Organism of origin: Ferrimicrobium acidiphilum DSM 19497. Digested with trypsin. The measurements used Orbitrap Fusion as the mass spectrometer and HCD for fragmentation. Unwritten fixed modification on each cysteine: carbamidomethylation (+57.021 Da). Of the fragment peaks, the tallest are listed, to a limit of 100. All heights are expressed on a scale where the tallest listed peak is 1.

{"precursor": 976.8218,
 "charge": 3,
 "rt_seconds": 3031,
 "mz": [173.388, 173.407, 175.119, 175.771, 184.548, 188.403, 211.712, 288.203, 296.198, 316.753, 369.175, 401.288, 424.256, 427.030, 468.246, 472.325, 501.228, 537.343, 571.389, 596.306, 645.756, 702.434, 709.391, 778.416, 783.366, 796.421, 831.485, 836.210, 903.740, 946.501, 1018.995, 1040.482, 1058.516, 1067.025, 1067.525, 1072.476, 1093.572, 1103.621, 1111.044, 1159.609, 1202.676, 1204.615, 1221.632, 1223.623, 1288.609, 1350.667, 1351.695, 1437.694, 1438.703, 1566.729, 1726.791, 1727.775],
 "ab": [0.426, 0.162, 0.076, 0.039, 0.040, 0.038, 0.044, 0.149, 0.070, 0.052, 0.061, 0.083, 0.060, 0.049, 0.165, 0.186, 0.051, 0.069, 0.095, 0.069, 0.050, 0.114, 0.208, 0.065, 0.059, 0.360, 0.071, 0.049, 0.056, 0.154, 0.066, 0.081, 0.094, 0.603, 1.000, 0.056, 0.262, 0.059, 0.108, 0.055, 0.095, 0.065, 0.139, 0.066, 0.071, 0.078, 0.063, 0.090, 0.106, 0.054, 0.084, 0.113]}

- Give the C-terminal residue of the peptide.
  R = arginine.

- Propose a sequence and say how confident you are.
  GDPVVQLSPPLVCESEQFDEMVAILR [99%]

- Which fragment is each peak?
  175.119 = y1, 288.203 = y2, 296.198 = internal PVV, 369.175 = b4, 401.288 = y3, 424.256 = internal PVVQ, 468.246 = b5, 472.325 = y4, 537.343 = internal PVVQL, 571.389 = y5, 596.306 = b6, 702.434 = y6, 709.391 = b7, 778.416 = b8-H2O, 796.421 = b8, 831.485 = y7, 946.501 = y8, 1058.516 = y18-NH3++, 1067.025 = y18++, 1067.525 = y18++ iso1, 1093.572 = y9, 1103.621 = b11, 1202.676 = b12, 1204.615 = y10-NH3, 1221.632 = y10, 1350.667 = y11, 1437.694 = y12, 1438.703 = y12 iso1, 1566.729 = y13, 1726.791 = y14

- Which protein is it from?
  L-lysine--8-amino-7-oxononanoate transaminase (bioK1, A0A0D8FYE0), residues 418 to 443.

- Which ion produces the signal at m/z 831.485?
  The identity of the m/z 831.485 peak is y7: the last 7 residues (EMVAILR), charge 1+.

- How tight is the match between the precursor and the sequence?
  Since the calculated m/z is 976.8209, the error works out to +0.9 ppm.

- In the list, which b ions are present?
  b4, b5, b6, b7, b8, b11 and b12.